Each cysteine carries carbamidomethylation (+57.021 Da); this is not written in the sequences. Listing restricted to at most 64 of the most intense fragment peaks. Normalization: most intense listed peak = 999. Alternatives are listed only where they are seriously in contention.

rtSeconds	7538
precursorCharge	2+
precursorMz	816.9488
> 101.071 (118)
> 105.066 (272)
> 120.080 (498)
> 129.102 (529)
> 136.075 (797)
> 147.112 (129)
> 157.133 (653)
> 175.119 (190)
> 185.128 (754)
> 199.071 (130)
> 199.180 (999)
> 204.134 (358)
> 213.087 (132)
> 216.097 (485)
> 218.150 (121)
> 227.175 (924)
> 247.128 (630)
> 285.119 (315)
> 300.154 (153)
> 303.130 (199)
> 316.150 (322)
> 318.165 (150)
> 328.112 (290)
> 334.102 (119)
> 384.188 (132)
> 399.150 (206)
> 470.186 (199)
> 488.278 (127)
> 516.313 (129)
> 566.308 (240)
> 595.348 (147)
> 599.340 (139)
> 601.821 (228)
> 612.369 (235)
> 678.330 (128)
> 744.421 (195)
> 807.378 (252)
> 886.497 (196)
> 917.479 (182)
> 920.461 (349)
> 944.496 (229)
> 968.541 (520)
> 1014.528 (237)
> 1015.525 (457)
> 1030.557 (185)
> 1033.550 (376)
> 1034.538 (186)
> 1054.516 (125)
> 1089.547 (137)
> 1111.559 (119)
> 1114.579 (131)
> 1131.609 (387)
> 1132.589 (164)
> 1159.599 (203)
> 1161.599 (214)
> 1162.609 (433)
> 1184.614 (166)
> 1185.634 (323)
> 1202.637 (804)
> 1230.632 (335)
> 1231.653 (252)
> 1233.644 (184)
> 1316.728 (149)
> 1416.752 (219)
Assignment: LLANTVIENYAIAID
Chance of being right: 99%
PTMs: none; Theoretical neutral mass: 1631.8770 Da; Error: +3.7 ppm; Cleavages seen: 7 of 14; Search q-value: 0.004; Protein: Phosphoribosylformylglycinamidine synthase subunit PurS (purS, A0A154IBA1); Order not fixed by the main ion series: A3-V6, I7-N9, I14-D15
Ions assigned:
247.128 y2+
318.165 y3+
227.175 b2+
612.369 b6+
968.541 b9+
1131.609 b10+
1202.637 b11+
300.154 y3-H2O+
595.348 b6-NH3+
1114.579 b10-NH3+
199.180 a2+
136.075 Y immonium

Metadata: The digestion used trypsin. Tandem mass spectra were obtained on Orbitrap Exploris 480 by means of HCD fragmentation.